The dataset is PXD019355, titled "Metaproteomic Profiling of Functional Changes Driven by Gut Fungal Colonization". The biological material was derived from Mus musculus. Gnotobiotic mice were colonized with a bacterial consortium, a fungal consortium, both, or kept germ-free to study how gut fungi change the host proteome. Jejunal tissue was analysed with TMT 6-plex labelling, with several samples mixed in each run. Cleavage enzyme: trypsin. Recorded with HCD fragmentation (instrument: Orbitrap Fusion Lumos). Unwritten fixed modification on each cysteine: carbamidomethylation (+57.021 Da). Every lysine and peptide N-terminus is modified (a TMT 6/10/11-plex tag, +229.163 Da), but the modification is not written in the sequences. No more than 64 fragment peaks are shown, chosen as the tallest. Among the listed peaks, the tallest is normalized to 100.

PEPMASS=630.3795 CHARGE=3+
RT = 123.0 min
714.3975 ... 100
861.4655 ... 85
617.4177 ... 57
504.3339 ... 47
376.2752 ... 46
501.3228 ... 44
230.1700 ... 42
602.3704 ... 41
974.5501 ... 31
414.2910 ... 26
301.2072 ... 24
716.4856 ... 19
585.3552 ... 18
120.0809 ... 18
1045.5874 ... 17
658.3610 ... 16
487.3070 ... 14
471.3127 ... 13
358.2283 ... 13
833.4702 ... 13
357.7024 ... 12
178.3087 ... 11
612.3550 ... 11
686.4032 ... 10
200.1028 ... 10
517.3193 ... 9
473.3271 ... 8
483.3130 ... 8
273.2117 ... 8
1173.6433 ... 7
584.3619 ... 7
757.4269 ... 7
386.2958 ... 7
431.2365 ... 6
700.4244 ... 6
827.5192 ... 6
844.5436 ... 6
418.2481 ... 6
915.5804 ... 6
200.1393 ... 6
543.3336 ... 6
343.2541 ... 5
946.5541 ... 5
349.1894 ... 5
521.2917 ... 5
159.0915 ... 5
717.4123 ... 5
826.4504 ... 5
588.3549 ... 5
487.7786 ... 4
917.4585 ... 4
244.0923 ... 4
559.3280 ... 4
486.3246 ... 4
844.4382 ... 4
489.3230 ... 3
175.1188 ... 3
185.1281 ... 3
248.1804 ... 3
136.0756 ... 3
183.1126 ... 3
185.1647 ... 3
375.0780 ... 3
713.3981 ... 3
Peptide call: QLNEFLAQVLQK (prob. 0.99)
Modified residues: only the fixed ones | Formula: C81[13C]8H147N19[15N]2O23 | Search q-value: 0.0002 | Protein match: Leukotriene A-4 hydrolase (Lta4h, P24527) | Location: 499-510 | Precursor neutral mass: 1888.117 Da | Cleavage: one end was not made by the enzyme
Peak assignments: immonium F = 120.0809; internal LA = 185.1281; internal AQ = 200.1028; cleaved tag = 230.1700; internal NE = 244.0923; b(1)+ = 358.2283; y(1)+ = 376.2752; b(2)+ = 471.3127; y(2)-H2O+ = 486.3246; y(2)-NH3+ = 487.3070; y(2)+ = 504.3339; b(3)+ = 585.3552; y(3)+ = 617.4177; a(4)+ = 686.4032; b(4)+ = 714.3975; y(4)+ = 716.4856; y(5)-NH3+ = 827.5192; a(5)+ = 833.4702; b(5)-NH3+ = 844.4382; y(5)+ = 844.5436; b(5)+ = 861.4655; y(6)+ = 915.5804; a(6)+ = 946.5541; b(6)+ = 974.5501; b(7)+ = 1045.5874; b(8)+ = 1173.6433